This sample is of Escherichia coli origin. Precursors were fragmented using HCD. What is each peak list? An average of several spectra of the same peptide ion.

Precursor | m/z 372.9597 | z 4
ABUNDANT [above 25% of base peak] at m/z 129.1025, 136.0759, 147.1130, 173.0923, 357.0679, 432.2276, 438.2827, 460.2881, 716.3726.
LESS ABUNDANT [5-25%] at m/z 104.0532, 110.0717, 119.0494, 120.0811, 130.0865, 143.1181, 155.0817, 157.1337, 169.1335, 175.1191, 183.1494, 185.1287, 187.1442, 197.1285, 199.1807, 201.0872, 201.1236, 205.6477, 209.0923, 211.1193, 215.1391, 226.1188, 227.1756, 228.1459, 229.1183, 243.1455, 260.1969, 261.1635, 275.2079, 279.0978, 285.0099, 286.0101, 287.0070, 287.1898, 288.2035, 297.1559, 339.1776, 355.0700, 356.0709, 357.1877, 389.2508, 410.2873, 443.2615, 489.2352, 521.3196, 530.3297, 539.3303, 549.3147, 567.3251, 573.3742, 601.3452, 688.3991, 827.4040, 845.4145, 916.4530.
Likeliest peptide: AEARPIYDIANKK
Probability correct: 99%
Mods: none; Chemical formula: C66H109N19O20; Calculated mass: 1487.8096 Da; Bonds covered: 7 of 12; Protein: 2',3'-cyclic-nucleotide 2'-phosphodiesterase/3'-nucleotidase (cpdB, P08331); Protein positions: 316-328; Protein's organism: Escherichia coli; Order taken from the database: A1-E2, A3-Y7
Peaks accounted for: 136.0759: imm. Y, 129.1025: y1-H2O, 460.2881: y4, 173.0923: a2, 147.1130: y1, 438.2827: internal ARPI, 688.3991: y6, 130.0865: y1-NH3, 201.0872: b2, 573.3742: y5, 389.2508: y3, 339.1776: internal EAR-H2O, 275.2079: y2, 287.1898: y5^2, 357.1877: internal EAR, 916.4530: b8, 489.2352: internal PIYD, 443.2615: y4-NH3